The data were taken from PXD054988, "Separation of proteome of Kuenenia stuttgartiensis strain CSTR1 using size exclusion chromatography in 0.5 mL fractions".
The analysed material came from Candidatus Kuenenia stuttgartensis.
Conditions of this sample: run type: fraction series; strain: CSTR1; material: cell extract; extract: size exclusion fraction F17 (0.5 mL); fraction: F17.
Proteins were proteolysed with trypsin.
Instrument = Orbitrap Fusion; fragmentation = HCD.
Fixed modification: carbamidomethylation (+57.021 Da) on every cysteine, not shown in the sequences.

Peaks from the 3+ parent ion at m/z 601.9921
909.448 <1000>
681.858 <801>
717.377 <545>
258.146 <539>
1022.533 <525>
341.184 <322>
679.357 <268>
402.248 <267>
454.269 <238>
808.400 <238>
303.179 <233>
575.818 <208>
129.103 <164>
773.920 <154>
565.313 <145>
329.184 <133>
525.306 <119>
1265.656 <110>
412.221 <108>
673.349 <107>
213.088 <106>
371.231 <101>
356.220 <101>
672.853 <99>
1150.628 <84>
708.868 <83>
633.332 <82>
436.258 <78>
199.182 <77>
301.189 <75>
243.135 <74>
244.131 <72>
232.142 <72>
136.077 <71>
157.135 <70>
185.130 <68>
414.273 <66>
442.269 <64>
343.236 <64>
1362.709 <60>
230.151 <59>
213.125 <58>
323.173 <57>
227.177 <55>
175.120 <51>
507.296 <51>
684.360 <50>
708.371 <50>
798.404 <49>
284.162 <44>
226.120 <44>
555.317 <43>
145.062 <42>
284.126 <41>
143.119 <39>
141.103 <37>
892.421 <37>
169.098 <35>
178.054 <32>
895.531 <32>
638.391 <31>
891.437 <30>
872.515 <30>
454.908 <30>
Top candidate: SGIIAPDKITENYVAGR
Assignment confidence: firm, 99%
Molecular formula: C79H130N22O26
Monoisotopic mass: 1802.9527 Da
Backbone bonds with an ion: 15 of 16
Observed mass: 1802.954 Da
Order not shown by the fragments: S1-G2
Identified fragments: 136.077: imm. Y; 141.103: AP-CO internal; 145.062: b2; 157.135: IA-CO internal; 169.098: AP internal; 175.120: y1; 185.130: IA internal; 199.182: II-CO internal; 213.088: PD internal; 227.177: II internal; 230.151: a3; 232.142: y2; 244.131: DK internal; 258.146: b3; 284.126: APD internal; 303.179: y3; 341.184: PDK internal; 343.236: a4; 371.231: b4; 402.248: y4; 412.221: APDK internal; 414.273: a5; 442.269: b5; 454.269: PDKI internal; 555.317: PDKIT internal; 565.313: y5; 575.818: y10²⁺; 633.332: y11²⁺; 672.853: y12-H2O²⁺; 673.349: y12-NH3²⁺; 679.357: y6; 681.858: y12²⁺; 684.360: PDKITE internal; 708.371: y13-H2O²⁺; 708.868: y13-NH3²⁺; 717.377: y13²⁺; 773.920: y14²⁺; 808.400: y7; 891.437: y8-H2O; 892.421: y8-NH3; 895.531: b9; 909.448: y8; 1022.533: y9; 1150.628: y10; 1265.656: y11; 1362.709: y12